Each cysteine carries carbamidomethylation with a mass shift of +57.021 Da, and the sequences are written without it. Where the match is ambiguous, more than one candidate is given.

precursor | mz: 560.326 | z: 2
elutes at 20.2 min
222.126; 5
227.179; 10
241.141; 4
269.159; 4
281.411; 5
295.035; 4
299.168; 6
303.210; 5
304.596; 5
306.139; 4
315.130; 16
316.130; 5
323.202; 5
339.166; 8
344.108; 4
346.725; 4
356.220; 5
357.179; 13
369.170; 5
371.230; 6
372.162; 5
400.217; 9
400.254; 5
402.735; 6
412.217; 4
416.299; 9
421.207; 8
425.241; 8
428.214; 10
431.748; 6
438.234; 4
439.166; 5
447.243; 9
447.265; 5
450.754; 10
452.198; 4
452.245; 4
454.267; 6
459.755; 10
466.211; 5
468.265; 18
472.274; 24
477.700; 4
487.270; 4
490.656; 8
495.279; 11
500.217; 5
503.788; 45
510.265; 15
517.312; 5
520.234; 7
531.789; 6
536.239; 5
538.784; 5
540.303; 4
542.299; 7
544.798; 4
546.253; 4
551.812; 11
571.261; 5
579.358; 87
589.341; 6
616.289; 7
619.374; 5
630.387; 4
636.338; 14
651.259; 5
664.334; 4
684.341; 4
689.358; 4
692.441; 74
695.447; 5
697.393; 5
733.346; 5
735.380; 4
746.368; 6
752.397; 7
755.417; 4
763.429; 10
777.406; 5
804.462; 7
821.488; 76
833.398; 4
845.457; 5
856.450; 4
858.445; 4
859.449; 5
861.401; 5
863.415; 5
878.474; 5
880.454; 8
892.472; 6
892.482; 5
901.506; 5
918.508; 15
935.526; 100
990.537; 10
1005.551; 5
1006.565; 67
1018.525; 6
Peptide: IANELYLKR, probability 0.99
Chemical formula: C51H86N14O14; Theoretical neutral mass: 1118.6448 Da; Backbone bonds with an ion: 7 of 8; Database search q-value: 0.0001; Observed mass: 1118.637 Da
Peak assignments:
mz,ion
299.17,b3
303.21,y2
315.13,ANE internal
346.73,y5 2+
400.22,a4
402.74,y6-NH3 2+
416.30,y3
428.21,b4
459.76,y7-NH3 2+
468.27,y7 2+
495.28,y8-NH3 2+
503.79,y8 2+
520.23,NELY internal
551.81,precursor-NH3 2+
579.36,y4
692.44,y5
804.46,y6-NH3
821.49,y6
918.51,y7-NH3
935.53,y7
1006.57,y8

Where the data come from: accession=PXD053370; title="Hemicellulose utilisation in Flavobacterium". The sample was taken from Flavobacterium sp. F52. Recorded for this sample: material: whole cells; medium: minimal A medium with glucose. Protease used: trypsin. Instrument: Orbitrap Fusion.